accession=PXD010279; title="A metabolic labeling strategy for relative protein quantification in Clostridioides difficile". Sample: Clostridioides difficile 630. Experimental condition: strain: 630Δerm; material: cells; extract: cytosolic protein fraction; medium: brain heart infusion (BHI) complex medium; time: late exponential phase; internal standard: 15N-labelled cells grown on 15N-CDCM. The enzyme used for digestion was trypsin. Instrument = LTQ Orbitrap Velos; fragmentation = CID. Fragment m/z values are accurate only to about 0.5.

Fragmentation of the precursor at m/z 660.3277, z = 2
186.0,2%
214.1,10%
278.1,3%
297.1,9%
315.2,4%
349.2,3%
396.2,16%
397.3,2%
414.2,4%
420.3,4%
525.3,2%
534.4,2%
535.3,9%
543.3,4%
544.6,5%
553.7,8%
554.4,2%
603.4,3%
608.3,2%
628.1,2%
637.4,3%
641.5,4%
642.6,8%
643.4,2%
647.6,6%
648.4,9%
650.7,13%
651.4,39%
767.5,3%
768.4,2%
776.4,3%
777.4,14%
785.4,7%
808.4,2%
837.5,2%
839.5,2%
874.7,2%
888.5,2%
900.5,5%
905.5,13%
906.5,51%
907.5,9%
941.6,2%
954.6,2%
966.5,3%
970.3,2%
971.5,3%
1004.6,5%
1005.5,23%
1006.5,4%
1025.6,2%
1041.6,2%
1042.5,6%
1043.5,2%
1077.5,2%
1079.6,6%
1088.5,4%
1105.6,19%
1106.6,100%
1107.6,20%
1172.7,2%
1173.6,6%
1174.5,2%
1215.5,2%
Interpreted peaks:
b2	214.1
y2	278.1
b3-H2O	297.1
b3	315.2
y3	349.2
b4-H2O	396.2
b4	414.2
y4	420.3
b5-H2O	525.3
y5	535.3
b5	543.3
y11++	603.4
y6	648.4
parent-H2O++	651.4
b7-H2O	767.5
y7	777.4
b7	785.4
y8-H2O	888.5
b8	900.5
y8	906.5
y8 isotope	907.5
b9	971.5
y9	1005.5
y9 isotope	1006.5
b10	1042.5
b10 isotope	1043.5
y10-H2O	1088.5
y10	1106.6
y10 isotope	1107.6
b11	1173.6
b11 isotope	1174.5
Candidate peptides: {"NVTVEEIN[Deamidated]AAMK": 0.99}
Monoisotopic mass: 1318.6439 Da | Precursor mass error: -2.3 ppm | Explained intensity: 74% | Backbone bonds with an ion: 11 of 11 | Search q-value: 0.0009 | Precursor neutral mass: 1318.641 Da | Residues the ladder does not order: none